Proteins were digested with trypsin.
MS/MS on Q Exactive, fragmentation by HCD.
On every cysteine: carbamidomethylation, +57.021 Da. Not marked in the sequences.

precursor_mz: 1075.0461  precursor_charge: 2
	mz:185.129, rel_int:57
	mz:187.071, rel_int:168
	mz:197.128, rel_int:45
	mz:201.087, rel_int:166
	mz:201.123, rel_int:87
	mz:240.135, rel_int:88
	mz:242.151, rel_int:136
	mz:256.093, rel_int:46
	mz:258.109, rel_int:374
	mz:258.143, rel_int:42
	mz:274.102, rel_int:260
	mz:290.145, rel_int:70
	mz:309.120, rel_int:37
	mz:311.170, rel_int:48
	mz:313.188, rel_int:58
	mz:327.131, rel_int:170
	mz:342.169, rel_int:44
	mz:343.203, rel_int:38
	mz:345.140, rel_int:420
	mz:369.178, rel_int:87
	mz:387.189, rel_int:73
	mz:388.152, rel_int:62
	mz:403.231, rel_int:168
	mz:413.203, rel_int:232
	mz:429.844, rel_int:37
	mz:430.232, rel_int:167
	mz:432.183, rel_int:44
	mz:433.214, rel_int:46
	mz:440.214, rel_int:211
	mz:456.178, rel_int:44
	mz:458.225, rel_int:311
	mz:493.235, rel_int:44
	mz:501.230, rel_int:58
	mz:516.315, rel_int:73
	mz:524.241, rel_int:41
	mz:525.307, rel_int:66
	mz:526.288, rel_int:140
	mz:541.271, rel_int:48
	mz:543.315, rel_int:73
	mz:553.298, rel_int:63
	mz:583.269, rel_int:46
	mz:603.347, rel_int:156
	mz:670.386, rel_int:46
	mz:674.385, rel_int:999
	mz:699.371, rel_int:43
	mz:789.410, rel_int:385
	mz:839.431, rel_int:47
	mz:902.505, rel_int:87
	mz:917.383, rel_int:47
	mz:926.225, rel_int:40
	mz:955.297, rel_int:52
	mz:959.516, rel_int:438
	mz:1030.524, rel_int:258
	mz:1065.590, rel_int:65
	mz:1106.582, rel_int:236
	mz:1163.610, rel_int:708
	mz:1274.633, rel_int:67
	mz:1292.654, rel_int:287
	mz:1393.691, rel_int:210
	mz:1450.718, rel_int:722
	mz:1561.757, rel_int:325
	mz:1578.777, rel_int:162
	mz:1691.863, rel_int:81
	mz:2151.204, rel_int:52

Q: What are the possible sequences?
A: LSGEALQGTEGFGIDASILDR 99%

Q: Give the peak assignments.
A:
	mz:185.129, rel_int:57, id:int AL
	mz:187.071, rel_int:168, id:int GE
	mz:197.128, rel_int:45, id:?
	mz:201.087, rel_int:166, id:int EA
	mz:201.123, rel_int:87, id:b2
	mz:240.135, rel_int:88, id:b3-H2O
	mz:242.151, rel_int:136, id:int LQ
	mz:256.093, rel_int:46, id:int SGE-H2O
	mz:258.109, rel_int:374, id:int GEA
	mz:258.143, rel_int:42, id:b3
	mz:274.102, rel_int:260, id:int SGE
	mz:290.145, rel_int:70, id:y2
	mz:309.120, rel_int:37, id:?
	mz:311.170, rel_int:48, id:?
	mz:313.188, rel_int:58, id:int ALQ
	mz:327.131, rel_int:170, id:?
	mz:342.169, rel_int:44, id:?
	mz:343.203, rel_int:38, id:?
	mz:345.140, rel_int:420, id:int SGEA
	mz:369.178, rel_int:87, id:b4-H2O
	mz:387.189, rel_int:73, id:b4
	mz:388.152, rel_int:62, id:?
	mz:403.231, rel_int:168, id:y3
	mz:413.203, rel_int:232, id:?
	mz:429.844, rel_int:37, id:?
	mz:430.232, rel_int:167, id:a5
	mz:432.183, rel_int:44, id:?
	mz:433.214, rel_int:46, id:?
	mz:440.214, rel_int:211, id:b5-H2O
	mz:456.178, rel_int:44, id:?
	mz:458.225, rel_int:311, id:b5
	mz:493.235, rel_int:44, id:?
	mz:501.230, rel_int:58, id:?
	mz:516.315, rel_int:73, id:y4
	mz:524.241, rel_int:41, id:?
	mz:525.307, rel_int:66, id:?
	mz:526.288, rel_int:140, id:?
	mz:541.271, rel_int:48, id:?
	mz:543.315, rel_int:73, id:?
	mz:553.298, rel_int:63, id:b6-H2O
	mz:583.269, rel_int:46, id:?
	mz:603.347, rel_int:156, id:y5
	mz:670.386, rel_int:46, id:?
	mz:674.385, rel_int:999, id:y6
	mz:699.371, rel_int:43, id:b7
	mz:789.410, rel_int:385, id:y7
	mz:839.431, rel_int:47, id:b9-H2O
	mz:902.505, rel_int:87, id:y8
	mz:917.383, rel_int:47, id:?
	mz:926.225, rel_int:40, id:?
	mz:955.297, rel_int:52, id:?
	mz:959.516, rel_int:438, id:y9
	mz:1030.524, rel_int:258, id:?
	mz:1065.590, rel_int:65, id:?
	mz:1106.582, rel_int:236, id:y10
	mz:1163.610, rel_int:708, id:y11
	mz:1274.633, rel_int:67, id:y12-H2O
	mz:1292.654, rel_int:287, id:y12
	mz:1393.691, rel_int:210, id:y13
	mz:1450.718, rel_int:722, id:y14
	mz:1561.757, rel_int:325, id:y15-NH3
	mz:1578.777, rel_int:162, id:y15
	mz:1691.863, rel_int:81, id:y16
	mz:2151.204, rel_int:52, id:?

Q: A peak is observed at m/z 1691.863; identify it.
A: m/z: 1691.863 | Ion: y16 | Description: the last 16 residues (LQGTEGFGIDASILDR), charge 1+

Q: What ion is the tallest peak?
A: The m/z 674.385 peak is y6, meaning the last 6 residues (ASILDR), charge 1+.

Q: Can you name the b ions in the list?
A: b2, b3, b4, b5 and b7.